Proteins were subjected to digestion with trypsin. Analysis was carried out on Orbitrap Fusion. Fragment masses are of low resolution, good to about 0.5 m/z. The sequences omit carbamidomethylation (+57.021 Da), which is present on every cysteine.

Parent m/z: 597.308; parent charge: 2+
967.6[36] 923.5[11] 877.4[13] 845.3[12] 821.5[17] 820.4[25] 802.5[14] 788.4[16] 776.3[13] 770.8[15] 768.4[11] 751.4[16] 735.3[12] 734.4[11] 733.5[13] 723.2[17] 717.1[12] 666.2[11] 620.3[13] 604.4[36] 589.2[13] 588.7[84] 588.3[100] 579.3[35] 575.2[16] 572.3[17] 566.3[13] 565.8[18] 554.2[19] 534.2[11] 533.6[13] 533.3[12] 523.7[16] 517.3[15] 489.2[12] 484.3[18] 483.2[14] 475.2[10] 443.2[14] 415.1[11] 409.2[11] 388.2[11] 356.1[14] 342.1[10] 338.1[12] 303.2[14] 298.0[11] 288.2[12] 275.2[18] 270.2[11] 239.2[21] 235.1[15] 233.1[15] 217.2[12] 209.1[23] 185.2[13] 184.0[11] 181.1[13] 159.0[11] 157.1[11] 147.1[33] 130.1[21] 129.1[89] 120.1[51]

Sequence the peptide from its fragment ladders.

In neutral form, the 2+ precursor at m/z 597.308 has a mass of 1192.601 Da.

The y series goes from the C-terminus, and its starting value is water plus a proton (19.018):
y1 147.1: +128.1 = K/Q
y2 275.2: +128.1 = K/Q
y3 388.2: +113.0 = L/I
y4 517.3: +129.1 = E
y5 604.4: +87.1 = S
y6 733.5: +129.1 = E
y7 820.4: +86.9 = S
y8 967.6: +147.2 = F
The gap from the last y ion to the whole peptide (MH+) is 226.0, which corresponds to a mass that would fit E + P, or L/I + L/I

Sequence with mass gaps: [gap 226.0]FSESEL(K/Q)(K/Q). I and L are not distinguished.

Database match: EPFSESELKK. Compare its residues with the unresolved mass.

The gap of 226.0 is EP, calculated 226.095.
Calculated mass 1192.598 Da; observed 1192.601 Da.

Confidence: 99%
Peaks accounted for: 588.3 [prec-H2O^2], 129.1 [y1-H2O], 120.1 [imm(F)], 604.4 [y5], 967.6 [y8], 147.1 [y1], 820.4 [y7], 209.1 [b2-H2O], 275.2 [y2], 484.3 [y8^2], 572.3 [b5-H2O], 821.5 [y7 isotope], 517.3 [y4], 356.1 [b3-H2O], 802.5 [y7-H2O], 443.2 [b4-H2O], 733.5 [y6], 388.2 [y3]